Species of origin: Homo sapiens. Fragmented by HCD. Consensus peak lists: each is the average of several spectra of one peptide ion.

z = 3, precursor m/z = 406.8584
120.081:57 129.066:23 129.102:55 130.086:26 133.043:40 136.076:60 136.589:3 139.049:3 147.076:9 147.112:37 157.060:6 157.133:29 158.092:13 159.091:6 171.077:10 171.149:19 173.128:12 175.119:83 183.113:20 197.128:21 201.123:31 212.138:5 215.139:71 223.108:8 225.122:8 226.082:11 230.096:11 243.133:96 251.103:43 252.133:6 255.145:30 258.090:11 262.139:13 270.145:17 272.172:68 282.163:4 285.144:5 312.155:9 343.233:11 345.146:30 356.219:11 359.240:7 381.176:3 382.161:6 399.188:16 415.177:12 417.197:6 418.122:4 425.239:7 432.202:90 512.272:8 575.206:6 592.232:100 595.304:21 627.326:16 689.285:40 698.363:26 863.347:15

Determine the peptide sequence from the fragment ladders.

The precursor appears at m/z 406.8584 with charge 3+; its neutral mass is 1217.553 Da.

Take water plus a proton (19.018) as the start and read the y series from the C-terminus:
y1 175.119: +156.101 = R
y2 272.172: +97.053 = P
y ion 432.202: +160.030 = possibly C + G
y ion 592.232: +160.030 = possibly C + G
y ion 689.285: +97.053 = P
y ion 863.347: +174.062 = possibly A + C, or S + S
Last y ion to whole peptide (MH+): 355.21 = an open gap

b series | from N-terminus | start H+ (1.007):
b2 243.133: +242.126 = possibly E + L/I, or K + N
b3 356.219: +113.086 = L/I

Reading, N- to C-terminus: {242.126}L{174.062}P{160.030}{160.030}PR (unresolved stretches are given as masses). Any L could be I.

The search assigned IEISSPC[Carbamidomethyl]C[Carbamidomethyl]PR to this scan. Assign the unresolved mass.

IE weighs 242.127, for the gap of 242.126.
SS weighs 174.064, for the gap of 174.062.
C[Carbamidomethyl] weighs 160.031, for the gap of 160.030.
C[Carbamidomethyl] weighs 160.031, for the gap of 160.030.
The peptide's calculated mass is 1217.553 Da.

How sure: high
Fragment annotation: 133.043 [C(cam) immonium] | 136.589 [y2^2] | 158.092 [y1-17] | 173.128 [internal IS-28] | 175.119 [y1] | 183.113 [internal IS-18] | 201.123 [internal IS] | 215.139 [a2] | 225.122 [b2-18] | 230.096 [internal PC[Carbamidomethyl]-28] | 243.133 [b2] | 255.145 [y2-17] | 258.090 [internal PC[Carbamidomethyl]] | 272.172 [y2] | 345.146 [y5^2] | 356.219 [b3] | 415.177 [y3-17] | 417.197 [internal EISS] | 418.122 [internal PC[Carbamidomethyl]C[Carbamidomethyl]] | 425.239 [b4-18] | 432.202 [y3] | 512.272 [b5-18] | 575.206 [y4-17] | 592.232 [y4] | 689.285 [y5] | 863.347 [y7]